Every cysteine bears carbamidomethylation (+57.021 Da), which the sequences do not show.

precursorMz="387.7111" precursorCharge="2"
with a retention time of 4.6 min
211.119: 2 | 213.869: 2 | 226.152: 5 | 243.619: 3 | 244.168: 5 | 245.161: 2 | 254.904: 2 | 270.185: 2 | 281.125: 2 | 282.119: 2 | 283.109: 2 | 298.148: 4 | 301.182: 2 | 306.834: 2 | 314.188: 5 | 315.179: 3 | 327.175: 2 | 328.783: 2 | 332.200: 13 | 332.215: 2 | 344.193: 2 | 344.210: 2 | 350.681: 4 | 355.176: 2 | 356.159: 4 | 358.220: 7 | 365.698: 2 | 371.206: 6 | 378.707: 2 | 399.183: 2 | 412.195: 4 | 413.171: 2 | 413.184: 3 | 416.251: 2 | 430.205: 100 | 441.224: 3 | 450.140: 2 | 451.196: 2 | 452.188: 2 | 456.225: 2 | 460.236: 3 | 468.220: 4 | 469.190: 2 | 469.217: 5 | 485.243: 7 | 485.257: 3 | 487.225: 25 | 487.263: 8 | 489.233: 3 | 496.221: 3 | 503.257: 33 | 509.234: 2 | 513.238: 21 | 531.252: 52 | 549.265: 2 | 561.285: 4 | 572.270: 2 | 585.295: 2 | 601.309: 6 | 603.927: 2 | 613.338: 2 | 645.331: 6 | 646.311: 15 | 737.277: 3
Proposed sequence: GRTDTPK (95%)
Modified residues: none; Elemental formula: C31H55N11O12; Precursor error: +5.8 ppm; Share of listed intensity explained: 55%; Bond coverage: 4 of 6; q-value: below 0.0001; From protein: S-(hydroxymethyl)glutathione dehydrogenase (CCNA_02601, A0A0H3CCJ0); Protein's organism: Caulobacter vibrioides; Neutral mass: 773.408 Da; Residues whose order the peaks leave open: G1-R2, P6-K7
Peaks accounted for:
244.168	y2
460.236	y4
561.285	y5
315.179	b3
430.205	b4
531.252	b5
350.681	y6-NH3++
298.148	b3-NH3
412.195	b4-H2O
413.184	b4-NH3
513.238	b5-H2O
503.257	a5
378.707	p-H2O++

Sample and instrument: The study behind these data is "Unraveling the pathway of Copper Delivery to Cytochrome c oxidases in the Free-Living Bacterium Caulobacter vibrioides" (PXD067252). The sample was taken from Caulobacter vibrioides NA1000. Experimental condition: strain: NA1000; material: whole cells. Proteins were proteolysed with trypsin. The peptides were measured on timsTOF Pro.